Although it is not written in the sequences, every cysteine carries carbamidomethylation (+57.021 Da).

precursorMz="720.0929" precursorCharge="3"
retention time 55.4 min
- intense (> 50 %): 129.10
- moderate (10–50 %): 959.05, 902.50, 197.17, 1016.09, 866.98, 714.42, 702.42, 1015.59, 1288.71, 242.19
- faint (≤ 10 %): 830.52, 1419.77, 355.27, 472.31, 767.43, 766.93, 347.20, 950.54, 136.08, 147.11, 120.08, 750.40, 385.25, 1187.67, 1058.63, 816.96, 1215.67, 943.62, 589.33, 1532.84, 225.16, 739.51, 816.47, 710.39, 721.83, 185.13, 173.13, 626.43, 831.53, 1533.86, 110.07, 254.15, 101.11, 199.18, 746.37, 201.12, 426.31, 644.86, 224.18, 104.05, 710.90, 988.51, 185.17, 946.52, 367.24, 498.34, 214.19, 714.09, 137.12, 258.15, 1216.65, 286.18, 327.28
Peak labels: 129.10 = y1-H2O, 959.05 = y17++, 902.50 = y16++, 1016.09 = y18++ M+1, 866.98 = y15++, 714.42 = parent-NH3+++, 702.42 = y6, 1015.59 = y18++, 1288.71 = y11, 242.19 = b2, 830.52 = y7, 1419.77 = y12, 355.27 = b3, 472.31 = y8++, 767.43 = y13++ M+1, 766.93 = y13++, 347.20 = y3, 950.54 = y17-NH3++, 147.11 = y1, 385.25 = int(IATV), 1187.67 = y10, 1058.63 = y9, 816.96 = y14++ M+1, 1215.67 = b11, 589.33 = y5, 1532.84 = y13, 225.16 = b2-NH3, 739.51 = b7, 816.47 = y14++, 710.39 = y12++, 185.13 = int(IA), 173.13 = int(TV-CO), 626.43 = b6, 101.11 = a1, 201.12 = int(TV), 426.31 = b4, 644.86 = y11++, 224.18 = b2-H2O, 104.05 = imm M, 214.19 = a2, 714.09 = parent-H2O+++, 258.15 = y2-H2O, 286.18 = int(IAT), 327.28 = a3
Ranking:
1. KIIATVLMTEDIKLNKAEK (99%)
PTMs: none; Precursor mass error: +5.8 ppm; Backbone bonds with an ion: 16 of 18; From protein: Eukaryotic translation initiation factor 4 gamma 1 (EIF4G1, Q04637); Organism: Homo sapiens; Measured neutral mass: 2157.257 Da

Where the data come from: This one is from Homo sapiens. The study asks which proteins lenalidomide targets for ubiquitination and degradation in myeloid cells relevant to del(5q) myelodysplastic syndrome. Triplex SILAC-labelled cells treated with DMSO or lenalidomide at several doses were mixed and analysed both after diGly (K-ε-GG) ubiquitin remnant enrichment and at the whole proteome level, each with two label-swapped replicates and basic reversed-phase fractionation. Sample details: extract: whole proteome; method: triplex SILAC (light/medium/heavy), basic reversed-phase fractionation, Q Exactive; silac mix: light DMSO, medium lenalidomide 1 uM, heavy lenalidomide 10 uM; fraction: 18. For digestion, trypsin was used. Peptide fragmentation: HCD.